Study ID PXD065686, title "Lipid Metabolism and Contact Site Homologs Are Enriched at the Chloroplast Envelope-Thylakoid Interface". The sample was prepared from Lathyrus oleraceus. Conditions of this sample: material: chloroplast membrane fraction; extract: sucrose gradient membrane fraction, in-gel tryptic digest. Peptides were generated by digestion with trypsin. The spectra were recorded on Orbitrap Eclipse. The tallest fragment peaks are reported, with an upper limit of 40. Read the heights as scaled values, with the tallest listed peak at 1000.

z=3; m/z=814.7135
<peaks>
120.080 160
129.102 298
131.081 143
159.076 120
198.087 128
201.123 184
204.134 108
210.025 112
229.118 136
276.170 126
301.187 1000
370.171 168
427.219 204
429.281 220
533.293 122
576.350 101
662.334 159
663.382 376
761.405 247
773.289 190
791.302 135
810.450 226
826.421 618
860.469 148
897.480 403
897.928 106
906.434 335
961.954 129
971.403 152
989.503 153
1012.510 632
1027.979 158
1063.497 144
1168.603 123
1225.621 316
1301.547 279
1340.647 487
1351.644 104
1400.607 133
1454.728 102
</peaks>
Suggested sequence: GTGTAN(+0.98)QC(+57.02)PTIDGGVDSFSFKPGK [more likely than not]; GTGTANQ(+0.98)C(+57.02)PTIDGGVDSFSFKPGK [less likely]
Explained peaks for the first candidate: 120.08 -> Imm-F, 129.10 -> y1-H2O, 131.08 -> a2, 159.08 -> b2, 198.09 -> b3-H2O, 201.12 -> internal-ID-CO, 204.13 -> y2, 229.12 -> internal-ID, 276.17 -> internal-FK, 301.19 -> y3, 370.17 -> b5-H2O, 427.22 -> internal-PTID, 429.28 -> y4, 576.35 -> y5, 663.38 -> y6, 773.29 -> b8-H2O, 791.30 -> b8, 810.45 -> y7, 826.42 -> y16++, 897.48 -> y8, 897.93 -> y17-NH3++, 906.43 -> y17++, 961.95 -> y18-NH3++, 1012.51 -> y9, 1027.98 -> y19++, 1063.50 -> y20++, 1168.60 -> y11, 1225.62 -> y12, 1340.65 -> y13